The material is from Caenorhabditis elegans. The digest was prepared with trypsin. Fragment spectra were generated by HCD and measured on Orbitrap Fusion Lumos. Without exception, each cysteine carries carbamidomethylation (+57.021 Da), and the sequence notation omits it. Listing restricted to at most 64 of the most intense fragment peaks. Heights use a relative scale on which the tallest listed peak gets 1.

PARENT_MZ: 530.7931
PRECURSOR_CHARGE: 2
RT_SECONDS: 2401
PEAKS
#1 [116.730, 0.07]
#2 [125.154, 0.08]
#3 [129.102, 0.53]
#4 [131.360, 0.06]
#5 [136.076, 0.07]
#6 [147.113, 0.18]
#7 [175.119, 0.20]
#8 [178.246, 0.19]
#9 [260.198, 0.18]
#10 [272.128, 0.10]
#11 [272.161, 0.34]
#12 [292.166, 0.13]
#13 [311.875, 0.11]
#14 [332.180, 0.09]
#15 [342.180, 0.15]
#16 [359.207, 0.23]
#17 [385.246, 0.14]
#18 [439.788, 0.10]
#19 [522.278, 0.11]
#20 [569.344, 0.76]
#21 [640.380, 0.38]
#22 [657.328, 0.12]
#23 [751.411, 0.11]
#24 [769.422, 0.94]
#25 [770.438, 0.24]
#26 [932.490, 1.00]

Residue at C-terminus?
Arginine (R)

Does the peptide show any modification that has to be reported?
No reportable modification.

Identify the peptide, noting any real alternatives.
KYEAPIPSR
How sure: confident

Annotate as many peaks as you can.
[(136.076, "Imm-Y"), (175.119, "y(1)"), (292.166, "b(2)"), (342.180, "y(3)-17"), (359.207, "y(3)"), (522.278, "p-17^2"), (569.344, "y(5)"), (640.380, "y(6)"), (751.411, "y(7)-18"), (769.422, "y(7)"), (932.490, "y(8)")]

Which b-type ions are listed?
b2.